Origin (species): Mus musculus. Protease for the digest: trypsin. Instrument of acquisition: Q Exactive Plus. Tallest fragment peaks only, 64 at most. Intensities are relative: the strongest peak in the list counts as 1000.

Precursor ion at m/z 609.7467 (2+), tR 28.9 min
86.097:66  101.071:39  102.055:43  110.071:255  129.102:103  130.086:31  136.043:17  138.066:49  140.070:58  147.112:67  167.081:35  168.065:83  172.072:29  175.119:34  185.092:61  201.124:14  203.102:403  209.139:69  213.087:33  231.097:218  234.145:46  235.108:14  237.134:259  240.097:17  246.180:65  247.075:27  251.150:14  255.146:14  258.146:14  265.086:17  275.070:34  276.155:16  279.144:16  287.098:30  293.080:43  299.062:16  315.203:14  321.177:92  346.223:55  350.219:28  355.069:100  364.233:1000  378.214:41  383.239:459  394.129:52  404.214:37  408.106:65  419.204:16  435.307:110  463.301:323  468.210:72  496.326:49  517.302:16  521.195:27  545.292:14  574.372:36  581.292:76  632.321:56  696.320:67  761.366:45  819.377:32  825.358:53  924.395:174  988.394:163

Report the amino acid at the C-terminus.
Lysine (K).

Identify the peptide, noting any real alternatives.
TEM[Dioxidation]EDLM[Oxidation]SSK
Conf.: strong, 90%
Next best: n/a

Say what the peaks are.
86.097  imm. L/I
102.055  imm. E
129.102  y1-H2O
130.086  y1-NH3
147.112  y1
203.102  a2
213.087  b2-H2O
231.097  b2
234.145  y2
321.177  y3
394.129  b3
404.214  y4-CH4SO
408.106  M[Dioxidation]ED internal
468.210  y4
581.292  y5
632.321  y6-CH4SO
696.320  y6
761.366  y7-CH4SO
825.358  y7
924.395  y8-CH4SO
988.394  y8

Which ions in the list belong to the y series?
y1, y2, y3, y4, y5, y6, y7 and y8.

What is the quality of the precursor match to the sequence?
The calculated m/z is 609.7469, so the error is -0.3 ppm.

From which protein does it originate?
Myosin-9 (Myh9, Q8VDD5), residues 1504 to 1513.

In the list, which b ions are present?
b2 and b3.